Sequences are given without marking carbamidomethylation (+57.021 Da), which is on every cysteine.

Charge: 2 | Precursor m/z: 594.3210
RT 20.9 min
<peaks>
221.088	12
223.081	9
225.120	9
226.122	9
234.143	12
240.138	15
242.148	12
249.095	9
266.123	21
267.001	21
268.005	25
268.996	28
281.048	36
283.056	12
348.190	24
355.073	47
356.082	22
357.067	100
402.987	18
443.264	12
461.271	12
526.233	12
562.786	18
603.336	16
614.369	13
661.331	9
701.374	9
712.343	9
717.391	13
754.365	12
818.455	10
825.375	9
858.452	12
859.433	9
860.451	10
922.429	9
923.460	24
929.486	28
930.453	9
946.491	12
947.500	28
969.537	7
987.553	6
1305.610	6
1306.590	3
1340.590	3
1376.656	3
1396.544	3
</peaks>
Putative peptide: LQQTNAALNSK, 99%
Theoretical neutral mass: 1186.6306 Da; Backbone bonds with an ion: 6 of 10; Order not fixed by the main ion series: L1-Q2, Q3-T4, S10-K11
Annotated peaks:
234.143  y2 +SK
348.190  y3 +N
461.271  y4 +L
603.336  y6 +AA
717.391  y7 +N
946.491  y9 +QT
242.148  b2 +LQ
443.264  y4-H2O
225.120  b2-NH3

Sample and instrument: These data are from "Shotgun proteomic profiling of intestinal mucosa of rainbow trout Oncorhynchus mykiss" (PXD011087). The specimen is from Oncorhynchus mykiss. Recorded for this sample: material: posterior intestinal mucosa; treatment: Yersinia ruckeri biotype 1 (CSF007-82) bath exposure; time: 3 days post exposure; extract: FASP tryptic digest. Digestion: trypsin. Source instrument: TripleTOF 5600.